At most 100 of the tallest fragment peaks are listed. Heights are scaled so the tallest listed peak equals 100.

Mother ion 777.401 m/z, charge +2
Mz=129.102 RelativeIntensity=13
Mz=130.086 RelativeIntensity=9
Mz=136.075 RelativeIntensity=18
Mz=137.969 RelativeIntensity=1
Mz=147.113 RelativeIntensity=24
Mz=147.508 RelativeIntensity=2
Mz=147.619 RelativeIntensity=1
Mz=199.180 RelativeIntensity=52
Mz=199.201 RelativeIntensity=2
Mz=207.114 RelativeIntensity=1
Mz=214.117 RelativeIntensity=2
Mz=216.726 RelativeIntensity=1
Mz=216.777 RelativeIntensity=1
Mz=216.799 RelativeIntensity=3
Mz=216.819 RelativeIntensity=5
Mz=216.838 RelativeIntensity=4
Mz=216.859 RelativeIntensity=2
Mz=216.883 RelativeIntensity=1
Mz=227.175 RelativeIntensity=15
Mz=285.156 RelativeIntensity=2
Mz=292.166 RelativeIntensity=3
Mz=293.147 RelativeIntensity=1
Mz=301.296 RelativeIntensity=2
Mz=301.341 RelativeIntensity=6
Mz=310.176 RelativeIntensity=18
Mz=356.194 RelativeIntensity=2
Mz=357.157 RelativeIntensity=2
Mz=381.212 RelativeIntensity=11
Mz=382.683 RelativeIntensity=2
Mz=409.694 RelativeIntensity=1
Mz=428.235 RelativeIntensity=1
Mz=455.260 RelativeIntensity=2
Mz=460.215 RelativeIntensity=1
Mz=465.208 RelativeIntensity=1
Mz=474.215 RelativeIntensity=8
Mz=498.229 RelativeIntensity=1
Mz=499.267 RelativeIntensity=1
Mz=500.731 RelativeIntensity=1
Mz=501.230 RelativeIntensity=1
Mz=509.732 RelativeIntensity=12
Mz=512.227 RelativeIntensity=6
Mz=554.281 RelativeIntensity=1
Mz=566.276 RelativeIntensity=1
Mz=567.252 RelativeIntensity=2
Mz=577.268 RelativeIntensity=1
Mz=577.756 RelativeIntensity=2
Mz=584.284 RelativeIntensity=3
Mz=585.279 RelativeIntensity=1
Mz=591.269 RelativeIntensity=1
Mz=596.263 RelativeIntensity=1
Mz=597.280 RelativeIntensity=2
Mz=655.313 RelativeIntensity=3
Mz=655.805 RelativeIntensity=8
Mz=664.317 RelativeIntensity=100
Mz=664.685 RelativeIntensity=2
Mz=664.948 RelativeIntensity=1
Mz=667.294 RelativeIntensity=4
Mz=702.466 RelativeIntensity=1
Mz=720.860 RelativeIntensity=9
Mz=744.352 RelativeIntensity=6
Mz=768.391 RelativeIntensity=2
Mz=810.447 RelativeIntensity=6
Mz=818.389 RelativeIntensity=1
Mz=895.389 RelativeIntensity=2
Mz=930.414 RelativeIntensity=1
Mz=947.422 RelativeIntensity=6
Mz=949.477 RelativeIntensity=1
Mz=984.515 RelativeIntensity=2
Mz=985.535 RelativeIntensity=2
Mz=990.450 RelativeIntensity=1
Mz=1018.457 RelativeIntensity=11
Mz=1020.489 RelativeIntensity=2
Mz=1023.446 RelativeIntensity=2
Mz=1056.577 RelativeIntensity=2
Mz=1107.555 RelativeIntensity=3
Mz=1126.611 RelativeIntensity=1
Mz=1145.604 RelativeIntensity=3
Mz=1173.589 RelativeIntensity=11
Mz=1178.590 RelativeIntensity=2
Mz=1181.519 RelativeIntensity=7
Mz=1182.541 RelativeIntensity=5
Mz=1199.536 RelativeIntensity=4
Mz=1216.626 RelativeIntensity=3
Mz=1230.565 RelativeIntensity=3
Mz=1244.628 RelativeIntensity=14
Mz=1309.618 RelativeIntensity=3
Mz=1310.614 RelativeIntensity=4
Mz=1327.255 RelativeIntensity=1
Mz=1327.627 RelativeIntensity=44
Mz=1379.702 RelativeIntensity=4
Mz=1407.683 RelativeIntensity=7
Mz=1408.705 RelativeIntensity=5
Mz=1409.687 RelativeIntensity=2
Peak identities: y1 at 147.113, y2 at 310.176, y3 at 381.212, y6 at 744.352, y8 at 930.414, y11 at 1230.565, y12 at 1327.627, y12^2 at 664.317, y13^2 at 720.860, b2 at 227.175, b8 at 810.447, b11 at 1173.589, b12 at 1244.628, b13 at 1407.683, y1-H2O at 129.102, y1-NH3 at 130.086, y2-H2O at 292.166, y2-NH3 at 293.147, y12-H2O at 1309.618, y12-H2O^2 at 655.313, y12-NH3^2 at 655.805, a2 at 199.180, a12 at 1216.626, a13 at 1379.702, parent-H2O^2 at 768.391, immonium Y at 136.075, y12-H2O isotope at 1310.614
Candidate sequences:
1. IIPGSRADFSEAYK	99%
Elemental formula: C70H108N18O22
Calculated mass: 1552.7886 Da
Share of listed intensity explained: 70%
Protein match: 2',3'-cyclic-nucleotide 3'-phosphodiesterase (Cnp, P16330)
Residues: 88-101
Neutral mass: 1552.787 Da

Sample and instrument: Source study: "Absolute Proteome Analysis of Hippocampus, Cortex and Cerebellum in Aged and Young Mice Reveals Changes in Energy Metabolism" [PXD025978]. Sample origin: Mus musculus. The peptides come from proteins digested with trypsin. Mass spectrometer: Q Exactive HF. Fragmentation method: HCD.